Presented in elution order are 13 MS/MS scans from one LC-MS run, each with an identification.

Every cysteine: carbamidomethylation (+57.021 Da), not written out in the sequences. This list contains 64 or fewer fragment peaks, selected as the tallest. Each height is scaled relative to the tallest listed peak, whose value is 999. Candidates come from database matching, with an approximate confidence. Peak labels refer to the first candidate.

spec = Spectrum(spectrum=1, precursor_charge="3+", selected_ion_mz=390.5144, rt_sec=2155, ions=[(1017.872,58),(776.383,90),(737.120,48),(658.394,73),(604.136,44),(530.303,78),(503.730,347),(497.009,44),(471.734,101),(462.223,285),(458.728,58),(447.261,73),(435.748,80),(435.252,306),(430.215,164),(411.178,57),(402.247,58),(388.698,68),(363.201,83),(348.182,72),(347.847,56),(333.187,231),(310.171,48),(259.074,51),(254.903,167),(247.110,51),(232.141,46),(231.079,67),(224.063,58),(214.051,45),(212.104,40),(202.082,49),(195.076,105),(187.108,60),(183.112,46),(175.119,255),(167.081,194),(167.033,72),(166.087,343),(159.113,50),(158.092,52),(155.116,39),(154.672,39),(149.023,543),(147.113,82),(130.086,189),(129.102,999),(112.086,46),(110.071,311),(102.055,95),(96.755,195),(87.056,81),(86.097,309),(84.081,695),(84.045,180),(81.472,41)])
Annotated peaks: {"175.119": "y(1)", "232.141": "y(2)", "333.187": "y(3)", "462.223": "y(4)", "776.383": "y(7)", "388.698": "y(7)(2+)", "247.110": "b(2)", "158.092": "y(1)-NH3", "183.112": "b(2)-CH4SO", "84.045": "imm E-H2O", "84.081": "imm K-NH3", "102.055": "imm E", "112.086": "imm R-NH3"}
Candidate peptides:
#1 VM[Oxidation]M[Oxidation]ADKETGR (highly likely, 90%)
Mods: oxidation on M2 and oxidation on M3
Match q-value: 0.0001
Residues whose order the peaks leave open: V1-M2, A4-K6

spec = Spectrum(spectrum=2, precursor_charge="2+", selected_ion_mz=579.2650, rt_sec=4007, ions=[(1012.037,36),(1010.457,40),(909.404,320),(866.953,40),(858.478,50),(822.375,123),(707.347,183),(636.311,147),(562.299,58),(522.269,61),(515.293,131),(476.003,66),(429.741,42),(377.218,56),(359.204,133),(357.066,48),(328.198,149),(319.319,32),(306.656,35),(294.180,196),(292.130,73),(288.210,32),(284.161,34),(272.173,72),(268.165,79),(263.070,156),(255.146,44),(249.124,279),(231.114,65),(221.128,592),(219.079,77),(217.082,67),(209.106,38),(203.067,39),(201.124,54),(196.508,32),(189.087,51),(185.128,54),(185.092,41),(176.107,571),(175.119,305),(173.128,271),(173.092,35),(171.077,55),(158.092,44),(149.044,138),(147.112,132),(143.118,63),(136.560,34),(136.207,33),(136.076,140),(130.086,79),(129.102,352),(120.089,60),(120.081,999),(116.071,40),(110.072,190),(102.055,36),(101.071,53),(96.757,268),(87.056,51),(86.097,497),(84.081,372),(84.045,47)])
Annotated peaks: {"175.119": "y(1)", "272.173": "y(2)", "359.204": "y(3)", "522.269": "y(4)", "636.311": "y(5)", "707.347": "y(6)", "822.375": "y(7)", "909.404": "y(8)", "1010.457": "y(9)", "249.124": "b(2)", "158.092": "y(1)-NH3", "255.146": "y(2)-NH3", "231.114": "b(2)-H2O", "221.128": "a(2)", "171.077": "int TS-H2O", "185.092": "int SP", "189.087": "int TS", "203.067": "int SD", "87.056": "imm N", "120.081": "imm F", "136.076": "imm Y"}
Candidate peptides:
#1 FTSDANYSPR (almost certain, 99%)
Mods: none
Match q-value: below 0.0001
Residues whose order the peaks leave open: none

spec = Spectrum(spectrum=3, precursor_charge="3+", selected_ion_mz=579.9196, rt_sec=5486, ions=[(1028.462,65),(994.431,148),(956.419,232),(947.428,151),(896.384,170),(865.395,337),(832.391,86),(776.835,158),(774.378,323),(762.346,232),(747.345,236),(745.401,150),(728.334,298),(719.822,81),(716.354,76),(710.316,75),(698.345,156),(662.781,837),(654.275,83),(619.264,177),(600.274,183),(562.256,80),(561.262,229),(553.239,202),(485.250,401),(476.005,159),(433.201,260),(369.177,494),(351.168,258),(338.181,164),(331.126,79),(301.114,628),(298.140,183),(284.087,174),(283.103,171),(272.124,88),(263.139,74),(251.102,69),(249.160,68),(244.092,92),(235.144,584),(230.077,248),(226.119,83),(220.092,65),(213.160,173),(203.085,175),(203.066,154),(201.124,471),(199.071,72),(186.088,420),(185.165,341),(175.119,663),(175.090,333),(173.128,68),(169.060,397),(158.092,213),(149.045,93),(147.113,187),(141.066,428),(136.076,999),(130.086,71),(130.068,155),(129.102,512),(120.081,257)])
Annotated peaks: {"175.119": "y(1)", "338.181": "y(2)", "485.250": "y(3)", "600.274": "y(4)", "728.334": "y(5)", "865.395": "y(6)", "433.201": "y(6)(2+)", "994.431": "y(7)", "619.264": "y(9)(2+)", "662.781": "y(10)(2+)", "776.835": "y(12)(2+)", "186.088": "b(2)", "301.114": "b(3)", "710.316": "y(5)-H2O", "553.239": "y(8)-NH3(2+)", "654.275": "y(10)-NH3(2+)", "169.060": "b(2)-NH3", "283.103": "b(3)-H2O", "284.087": "b(3)-NH3", "158.092": "a(2)", "173.128": "int IS-CO", "201.124": "int IS", "203.066": "int SD", "230.077": "int ND", "244.092": "int DQ", "331.126": "int SDQ", "120.081": "imm F", "136.076": "imm Y"}
Candidate peptides:
#1 ANDISDQEHQDFYR (almost certain, 99%)
Mods: none
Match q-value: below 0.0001
Residues whose order the peaks leave open: A1-N2, D6-Q7

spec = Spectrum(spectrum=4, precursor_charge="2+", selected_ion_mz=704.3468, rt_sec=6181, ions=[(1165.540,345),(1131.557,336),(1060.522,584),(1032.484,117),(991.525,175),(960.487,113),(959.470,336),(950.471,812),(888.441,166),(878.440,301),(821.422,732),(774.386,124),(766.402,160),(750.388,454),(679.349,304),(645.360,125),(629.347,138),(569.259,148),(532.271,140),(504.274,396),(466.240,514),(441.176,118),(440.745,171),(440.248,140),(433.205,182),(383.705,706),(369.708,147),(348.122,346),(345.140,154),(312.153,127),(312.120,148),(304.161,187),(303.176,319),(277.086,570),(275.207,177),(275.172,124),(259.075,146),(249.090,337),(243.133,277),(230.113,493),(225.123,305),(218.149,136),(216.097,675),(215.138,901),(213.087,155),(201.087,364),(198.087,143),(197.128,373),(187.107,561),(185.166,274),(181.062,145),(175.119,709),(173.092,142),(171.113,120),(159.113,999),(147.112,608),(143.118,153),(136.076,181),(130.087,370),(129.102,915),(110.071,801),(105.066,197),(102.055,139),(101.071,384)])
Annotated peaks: {"175.119": "y(1)", "303.176": "y(2)", "466.240": "y(3)", "679.349": "y(5)", "750.388": "y(6)", "821.422": "y(7)", "950.471": "y(8)", "243.133": "b(2)", "1060.522": "y(9)-H2O", "225.123": "b(2)-H2O", "312.153": "b(3)-H2O", "569.259": "b(5)-H2O", "102.055": "a(1)", "215.138": "a(2)", "345.140": "int SQE", "101.071": "imm Q", "136.076": "imm Y"}
Candidate peptides:
#1 ELSQEAANVYQR (almost certain, 99%)
Mods: none
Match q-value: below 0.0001
Residues whose order the peaks leave open: E1-L2, S3-Q4, N8-V9

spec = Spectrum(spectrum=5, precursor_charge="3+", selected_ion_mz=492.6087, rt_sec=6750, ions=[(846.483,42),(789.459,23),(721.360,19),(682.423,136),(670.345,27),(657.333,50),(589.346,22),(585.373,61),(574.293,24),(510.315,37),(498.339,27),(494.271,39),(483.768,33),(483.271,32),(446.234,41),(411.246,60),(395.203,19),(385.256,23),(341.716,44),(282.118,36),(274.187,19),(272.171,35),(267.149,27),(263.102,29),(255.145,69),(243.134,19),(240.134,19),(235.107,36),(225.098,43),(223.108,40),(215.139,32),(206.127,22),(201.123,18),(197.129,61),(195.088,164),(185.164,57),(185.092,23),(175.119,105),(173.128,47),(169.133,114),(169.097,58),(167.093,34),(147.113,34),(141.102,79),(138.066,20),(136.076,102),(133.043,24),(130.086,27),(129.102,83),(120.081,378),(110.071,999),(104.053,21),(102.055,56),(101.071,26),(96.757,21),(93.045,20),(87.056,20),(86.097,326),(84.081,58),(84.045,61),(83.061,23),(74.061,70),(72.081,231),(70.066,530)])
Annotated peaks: {"175.119": "y(1)", "272.171": "y(2)", "385.256": "y(3)", "498.339": "y(4)", "585.373": "y(5)", "682.423": "y(6)", "341.716": "y(6)(2+)", "195.088": "b(2)", "282.118": "b(3)", "395.203": "b(4)", "494.271": "b(5)", "657.333": "b(6)", "255.145": "y(2)-NH3", "589.346": "y(10)-NH3(2+)", "167.093": "a(2)", "173.128": "int SI-CO", "185.092": "int PS", "201.123": "int SI", "70.066": "imm P", "72.081": "imm V", "86.097": "imm L/I", "110.071": "imm H", "136.076": "imm Y"}
Candidate peptides:
#1 HGSIVYHPSILPR (almost certain, 99%)
Mods: none
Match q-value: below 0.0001
Residues whose order the peaks leave open: H1-G2

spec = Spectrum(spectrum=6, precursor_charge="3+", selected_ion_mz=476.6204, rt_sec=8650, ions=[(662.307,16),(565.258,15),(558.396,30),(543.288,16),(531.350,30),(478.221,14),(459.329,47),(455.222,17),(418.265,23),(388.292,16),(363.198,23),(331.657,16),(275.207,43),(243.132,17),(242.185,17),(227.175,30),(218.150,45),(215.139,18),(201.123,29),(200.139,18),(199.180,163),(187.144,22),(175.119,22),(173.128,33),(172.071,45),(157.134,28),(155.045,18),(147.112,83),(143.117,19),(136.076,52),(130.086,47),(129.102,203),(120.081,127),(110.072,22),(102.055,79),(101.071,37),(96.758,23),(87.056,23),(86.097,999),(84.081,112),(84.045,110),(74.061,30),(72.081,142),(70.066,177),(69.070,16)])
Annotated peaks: {"147.112": "y(1)", "74.061": "y(1)(2+)", "275.207": "y(2)", "388.292": "y(3)", "459.329": "y(4)", "558.396": "y(5)", "227.175": "b(2)", "129.102": "y(1)-H2O", "130.086": "y(1)-NH3", "199.180": "a(2)", "172.071": "int GN", "215.139": "int EI-CO", "242.185": "int IK", "243.132": "int EI", "72.081": "imm V", "84.045": "imm E-H2O", "84.081": "imm K-NH3", "86.097": "imm L/I", "87.056": "imm N", "102.055": "imm E"}
Candidate peptides:
#1 LLGNETEIVAIKK (almost certain, 99%)
Mods: none
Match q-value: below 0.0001
Residues whose order the peaks leave open: G3-I8

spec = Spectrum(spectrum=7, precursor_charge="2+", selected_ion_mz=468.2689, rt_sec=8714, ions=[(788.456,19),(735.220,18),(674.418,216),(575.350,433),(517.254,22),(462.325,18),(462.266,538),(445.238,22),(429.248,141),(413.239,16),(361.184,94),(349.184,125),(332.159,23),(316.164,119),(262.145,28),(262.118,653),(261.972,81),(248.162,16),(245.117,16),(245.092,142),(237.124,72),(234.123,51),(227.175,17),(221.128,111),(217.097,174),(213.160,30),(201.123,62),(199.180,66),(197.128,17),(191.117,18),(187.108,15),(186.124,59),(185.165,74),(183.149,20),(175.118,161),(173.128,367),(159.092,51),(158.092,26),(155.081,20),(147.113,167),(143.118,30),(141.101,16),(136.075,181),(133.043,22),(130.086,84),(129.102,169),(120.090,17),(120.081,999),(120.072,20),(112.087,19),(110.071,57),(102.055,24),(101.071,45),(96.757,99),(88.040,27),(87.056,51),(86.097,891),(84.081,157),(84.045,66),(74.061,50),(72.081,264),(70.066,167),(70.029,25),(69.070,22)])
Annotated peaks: {"175.118": "y(1)", "349.184": "y(3)", "462.266": "y(4)", "575.350": "y(5)", "674.418": "y(6)", "788.456": "y(7)", "262.118": "b(2)", "361.184": "b(3)", "158.092": "y(1)-NH3", "332.159": "y(3)-NH3", "445.238": "y(4)-NH3", "245.092": "b(2)-NH3", "234.123": "a(2)", "173.128": "int LS-CO", "185.165": "int VI-CO", "199.180": "int IL-CO", "201.123": "int LS", "213.160": "int VI", "227.175": "int IL", "72.081": "imm V", "86.097": "imm L/I", "87.056": "imm N", "112.087": "imm R-NH3", "120.081": "imm F"}
Candidate peptides:
#1 FNVILSSR (almost certain, 99%)
Mods: none
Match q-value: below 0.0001
Residues whose order the peaks leave open: none

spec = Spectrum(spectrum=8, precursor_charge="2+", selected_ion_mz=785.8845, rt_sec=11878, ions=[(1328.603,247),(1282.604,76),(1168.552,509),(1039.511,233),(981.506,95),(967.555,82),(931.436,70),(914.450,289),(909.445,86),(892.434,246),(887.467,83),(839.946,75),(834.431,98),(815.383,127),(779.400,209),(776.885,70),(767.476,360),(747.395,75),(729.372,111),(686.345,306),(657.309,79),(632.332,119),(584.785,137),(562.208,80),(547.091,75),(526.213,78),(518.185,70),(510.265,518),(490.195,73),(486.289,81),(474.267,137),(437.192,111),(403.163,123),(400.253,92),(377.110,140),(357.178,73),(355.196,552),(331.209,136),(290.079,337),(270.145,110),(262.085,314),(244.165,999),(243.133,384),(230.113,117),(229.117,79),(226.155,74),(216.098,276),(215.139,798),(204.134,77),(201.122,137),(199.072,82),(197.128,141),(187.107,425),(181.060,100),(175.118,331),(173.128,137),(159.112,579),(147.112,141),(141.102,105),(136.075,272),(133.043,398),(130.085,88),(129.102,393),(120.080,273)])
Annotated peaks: {"175.118": "y(1)", "474.267": "y(4)", "686.345": "y(6)", "815.383": "y(7)", "914.450": "y(8)", "243.133": "b(2)", "657.309": "b(6)", "526.213": "b(5)-H2O", "215.139": "a(2)", "776.885": "precursor-H2O(2+)"}
Candidate peptides:
#1 EIEDGLVEPDGLER (highly likely, 90%)
Mods: none
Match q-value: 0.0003
Residues whose order the peaks leave open: E1-I2, E3-L6, P9-D10, G11-E13

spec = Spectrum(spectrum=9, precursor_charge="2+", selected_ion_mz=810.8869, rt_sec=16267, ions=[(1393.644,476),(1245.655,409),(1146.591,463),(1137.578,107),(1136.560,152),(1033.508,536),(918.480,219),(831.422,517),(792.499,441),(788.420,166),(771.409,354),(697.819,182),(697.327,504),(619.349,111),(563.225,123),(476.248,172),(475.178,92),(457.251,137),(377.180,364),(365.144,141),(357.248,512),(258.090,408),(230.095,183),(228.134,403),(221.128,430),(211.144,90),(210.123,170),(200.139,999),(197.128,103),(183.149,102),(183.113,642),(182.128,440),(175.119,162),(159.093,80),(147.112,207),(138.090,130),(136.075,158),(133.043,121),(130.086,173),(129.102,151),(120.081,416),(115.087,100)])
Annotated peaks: {"147.112": "y(1)", "357.248": "y(3)", "619.349": "y(5)", "831.422": "y(7)", "1136.560": "y(10)", "1393.644": "y(12)", "697.327": "y(12)(2+)", "228.134": "b(2)", "129.102": "y(1)-H2O", "130.086": "y(1)-NH3", "210.123": "b(2)-H2O", "200.139": "a(2)", "475.178": "int PDFD", "563.225": "int PCTGF", "120.081": "imm F", "133.043": "imm C(cam)"}
Candidate peptides:
#1 QVPCTGFPDFDPLK (highly likely, 90%)
Mods: only the fixed ones
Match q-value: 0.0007
Residues whose order the peaks leave open: Q1-V2, P3-C4, T5-F7, P8-D9, F10-D11, P12-L13
Probably mixed in: TFQVLDFGSGIGGPAR (2+, m/z 811.42): y(1) 175.119, b(3) 377.180, y(5) 457.251, b(4) 476.248, y(9) 771.409, y(10) 918.480, y(11) 1033.508, y(12) 1146.591, y(13) 1245.655

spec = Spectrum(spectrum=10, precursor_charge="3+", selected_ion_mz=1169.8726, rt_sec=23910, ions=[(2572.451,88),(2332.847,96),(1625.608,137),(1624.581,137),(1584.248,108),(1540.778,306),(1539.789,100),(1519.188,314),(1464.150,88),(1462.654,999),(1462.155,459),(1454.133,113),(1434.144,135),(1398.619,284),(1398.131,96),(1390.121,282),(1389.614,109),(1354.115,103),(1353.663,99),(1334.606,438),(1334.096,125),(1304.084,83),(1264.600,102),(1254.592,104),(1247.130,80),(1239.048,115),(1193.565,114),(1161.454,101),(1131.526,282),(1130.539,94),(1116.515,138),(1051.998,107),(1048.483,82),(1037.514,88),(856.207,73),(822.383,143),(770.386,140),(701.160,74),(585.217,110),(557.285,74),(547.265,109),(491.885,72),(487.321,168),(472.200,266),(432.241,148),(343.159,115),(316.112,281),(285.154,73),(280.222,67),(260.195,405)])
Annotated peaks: {"260.195": "y(2)", "487.321": "y(4)", "770.386": "y(13)(2+)", "1334.096": "y(22)(2+)", "1398.131": "y(23)(2+)", "1462.155": "y(25)(2+)", "343.159": "b(4)", "472.200": "b(5)", "316.112": "int ADE", "1462.654": "y(25)(2+) M+1"}
Candidate peptides:
#1 GVADEIGAQCYLECSSLDGEGRYEVFDQVIK (highly likely, 90%)
Mods: only the fixed ones
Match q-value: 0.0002
Residues whose order the peaks leave open: G1-D4, G7-A8, C10-D18, G19-D27, Q28-V29, I30-K31

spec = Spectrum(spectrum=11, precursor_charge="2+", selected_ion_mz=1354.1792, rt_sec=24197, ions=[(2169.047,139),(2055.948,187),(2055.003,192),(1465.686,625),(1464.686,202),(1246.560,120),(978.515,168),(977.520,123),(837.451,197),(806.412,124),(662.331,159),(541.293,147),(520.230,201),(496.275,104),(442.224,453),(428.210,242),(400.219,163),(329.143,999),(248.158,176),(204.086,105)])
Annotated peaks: {"248.158": "y(2)", "662.331": "y(6)", "977.520": "y(9)", "1464.686": "y(13)", "329.143": "b(3)", "428.210": "b(4)", "541.293": "b(5)", "400.219": "a(4)", "442.224": "int NDVI"}
Candidate peptides:
#1 VNDVILGGTFQVGEWDTTLDADITK (highly likely, 90%)
Mods: none
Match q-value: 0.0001
Residues whose order the peaks leave open: V1-D3, L6-V12, G13-D16, T17-L19, D20-I23, T24-K25

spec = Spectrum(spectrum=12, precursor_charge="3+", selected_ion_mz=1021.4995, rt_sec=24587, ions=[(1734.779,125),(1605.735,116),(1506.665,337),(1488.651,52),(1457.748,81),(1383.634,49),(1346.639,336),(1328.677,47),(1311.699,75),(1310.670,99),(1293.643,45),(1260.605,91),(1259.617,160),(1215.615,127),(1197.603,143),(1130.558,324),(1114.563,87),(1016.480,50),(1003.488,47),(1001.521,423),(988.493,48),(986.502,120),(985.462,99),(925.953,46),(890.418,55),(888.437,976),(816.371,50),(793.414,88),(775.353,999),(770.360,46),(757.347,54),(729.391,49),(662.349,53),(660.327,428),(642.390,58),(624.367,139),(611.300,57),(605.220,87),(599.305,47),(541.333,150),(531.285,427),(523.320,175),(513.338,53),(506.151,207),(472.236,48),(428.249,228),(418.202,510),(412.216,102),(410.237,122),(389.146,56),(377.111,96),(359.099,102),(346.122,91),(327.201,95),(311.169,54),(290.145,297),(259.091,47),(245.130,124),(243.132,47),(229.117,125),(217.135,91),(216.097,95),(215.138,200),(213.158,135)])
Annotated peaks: {"290.145": "y(2)", "418.202": "y(3)", "531.285": "y(4)", "660.327": "y(5)", "775.353": "y(6)", "888.437": "y(7)", "1001.521": "y(8)", "1130.558": "y(9)", "1346.639": "y(11)", "1506.665": "y(12)", "1605.735": "y(13)", "1734.779": "y(14)", "213.158": "b(2)", "327.201": "b(3)", "428.249": "b(4)", "541.333": "b(5)", "986.502": "b(9)", "1114.563": "b(10)", "1215.615": "b(11)", "1457.748": "b(13)", "757.347": "y(6)-H2O", "1488.651": "y(12)-H2O", "410.237": "b(4)-H2O", "523.320": "b(5)-H2O", "624.367": "b(6)-H2O", "1197.603": "b(11)-H2O", "513.338": "a(5)", "215.138": "int TL", "216.097": "int NT", "229.117": "int EV", "243.132": "int IE", "259.091": "int EE", "346.122": "int SEE", "359.099": "int CSE-H2O", "377.111": "int CSE", "389.146": "int EVC", "472.236": "int EQTI", "506.151": "int CSEE"}
Candidate peptides:
#1 VINTLTSQEQTIEVCSEEILDEIQDR (almost certain, 99%)
Mods: only the fixed ones
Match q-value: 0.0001
Residues whose order the peaks leave open: V1-I2, T6-E9, S16-E17, D25-R26

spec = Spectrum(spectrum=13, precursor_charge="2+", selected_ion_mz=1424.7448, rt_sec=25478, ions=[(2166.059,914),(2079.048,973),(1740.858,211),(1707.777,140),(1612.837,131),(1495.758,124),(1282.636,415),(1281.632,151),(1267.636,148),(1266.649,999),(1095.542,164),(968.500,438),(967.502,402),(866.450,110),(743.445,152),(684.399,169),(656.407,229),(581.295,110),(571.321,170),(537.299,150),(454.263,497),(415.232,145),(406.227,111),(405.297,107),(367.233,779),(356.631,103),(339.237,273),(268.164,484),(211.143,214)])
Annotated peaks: {"537.299": "y(4)", "866.450": "y(7)", "967.502": "y(8)", "1095.542": "y(9)", "1281.632": "y(10)", "1495.758": "y(12)", "415.232": "b(4)", "684.399": "b(7)", "406.227": "y(3)-NH3", "2079.048": "b(19)-NH3", "656.407": "a(7)", "268.164": "int GIP", "367.233": "int PLGV", "454.263": "int PLGVS", "968.500": "y(8) M+1"}
Candidate peptides:
#1 FGIPLGVSPQLEDTLWQTLTDNYIK (highly likely, 90%)
Mods: none
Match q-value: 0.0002
Residues whose order the peaks leave open: F1-P4, L5-V7, S8-D13, T14-L15, L19-D21, N22-K25

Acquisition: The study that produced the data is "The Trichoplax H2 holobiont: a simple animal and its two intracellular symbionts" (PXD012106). Taxonomy: Trichoplax sp. H2. Experimental condition: material: whole animals. enzyme=trypsin. Recorded with HCD fragmentation (instrument: Q Exactive).